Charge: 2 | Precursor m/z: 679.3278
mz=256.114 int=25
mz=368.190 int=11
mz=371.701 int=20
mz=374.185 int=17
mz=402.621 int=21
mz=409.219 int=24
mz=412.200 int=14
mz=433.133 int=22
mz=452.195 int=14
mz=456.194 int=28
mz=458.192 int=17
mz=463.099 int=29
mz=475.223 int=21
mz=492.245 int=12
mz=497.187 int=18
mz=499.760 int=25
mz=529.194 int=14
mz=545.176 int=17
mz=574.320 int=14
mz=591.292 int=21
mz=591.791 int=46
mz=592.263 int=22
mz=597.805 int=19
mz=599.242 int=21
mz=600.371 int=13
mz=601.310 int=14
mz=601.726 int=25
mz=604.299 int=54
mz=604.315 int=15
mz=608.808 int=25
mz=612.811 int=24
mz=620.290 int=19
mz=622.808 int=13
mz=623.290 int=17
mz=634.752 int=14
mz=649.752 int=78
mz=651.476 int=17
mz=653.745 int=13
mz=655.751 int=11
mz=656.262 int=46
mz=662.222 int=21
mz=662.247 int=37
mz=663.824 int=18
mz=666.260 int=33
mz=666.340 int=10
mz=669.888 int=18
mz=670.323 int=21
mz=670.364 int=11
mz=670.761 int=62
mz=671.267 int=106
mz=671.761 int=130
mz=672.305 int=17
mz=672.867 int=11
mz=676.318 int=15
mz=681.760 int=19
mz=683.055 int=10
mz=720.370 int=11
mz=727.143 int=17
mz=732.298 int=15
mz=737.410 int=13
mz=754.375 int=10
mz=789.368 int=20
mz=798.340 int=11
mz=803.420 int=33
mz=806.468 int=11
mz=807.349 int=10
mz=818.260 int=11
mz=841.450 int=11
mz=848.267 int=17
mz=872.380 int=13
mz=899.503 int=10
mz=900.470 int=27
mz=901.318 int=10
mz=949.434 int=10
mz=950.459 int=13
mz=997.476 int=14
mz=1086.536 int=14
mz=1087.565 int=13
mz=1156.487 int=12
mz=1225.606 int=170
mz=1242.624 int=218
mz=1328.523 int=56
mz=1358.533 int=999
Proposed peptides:
1. DRADYQTVYAR, probability 95%
PTMs: none; Molecular formula: C58H88N18O20; Calculated mass: 1356.6422 Da; Explained intensity: 19%; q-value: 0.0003; From protein: S-adenosylmethionine:tRNA ribosyltransferase-isomerase (queA, B8GVF3); Species: Caulobacter vibrioides; Measured neutral mass: 1356.641 Da
Explained peaks: y10 = 1242.624; y10-NH3 = 1225.606; y7 = 900.470; y10-H2O++ = 612.811; y3 = 409.219; b10++ = 592.263; b8++ = 475.223; parent-H2O++ = 670.323; b4 = 458.192; b6-NH3 = 732.298; y8-H2O = 997.476; y9 = 1086.536; y6-NH3 = 720.370; b8 = 949.434

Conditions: The sample was sourced from Caulobacter vibrioides NA1000. The sample: strain: NA1000; medium: PYE. Protein digestion was performed with trypsin. Note that the instrument was timsTOF Pro.